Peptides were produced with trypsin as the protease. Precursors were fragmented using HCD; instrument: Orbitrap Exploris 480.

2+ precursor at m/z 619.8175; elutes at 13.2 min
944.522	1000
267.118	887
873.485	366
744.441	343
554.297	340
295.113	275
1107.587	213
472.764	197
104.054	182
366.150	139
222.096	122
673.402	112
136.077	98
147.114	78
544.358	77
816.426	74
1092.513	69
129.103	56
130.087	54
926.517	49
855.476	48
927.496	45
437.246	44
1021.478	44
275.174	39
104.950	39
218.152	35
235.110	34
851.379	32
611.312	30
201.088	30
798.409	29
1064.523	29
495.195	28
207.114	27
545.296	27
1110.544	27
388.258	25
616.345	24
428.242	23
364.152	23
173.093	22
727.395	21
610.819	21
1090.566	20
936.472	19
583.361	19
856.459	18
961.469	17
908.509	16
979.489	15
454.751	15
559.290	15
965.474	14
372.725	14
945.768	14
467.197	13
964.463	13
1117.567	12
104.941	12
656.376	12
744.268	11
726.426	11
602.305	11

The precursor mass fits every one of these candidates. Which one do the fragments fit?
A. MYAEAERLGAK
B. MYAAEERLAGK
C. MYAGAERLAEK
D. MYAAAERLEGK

A, peptide MYAEAERLGAK.

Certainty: 99%
Matched peaks:
104.054  Imm-M
129.103  y1-H2O
130.087  y1-NH3
136.077  Imm-Y
147.114  y1
173.093  internal AE-CO
201.088  internal AE
207.114  internal YA-CO
218.152  y2
235.110  internal YA
267.118  a2
275.174  y3
295.113  b2
364.152  internal YAE
366.150  b3
372.725  y7++
388.258  y4
428.242  y8-H2O++
437.246  y8++
467.197  a4
472.764  y9++
495.195  b4
544.358  y5
545.296  y10-H2O++
554.297  y10++
656.376  y6-NH3
673.402  y6
726.426  y7-H2O
744.441  y7
851.379  b7
855.476  y8-H2O
856.459  y8-NH3
873.485  y8
926.517  y9-H2O
927.496  y9-NH3
936.472  a8
944.522  y9
964.463  b8
965.474  b8 isotope
1021.478  b9
1064.523  a10
1090.566  y10-NH3
1092.513  b10
1107.587  y10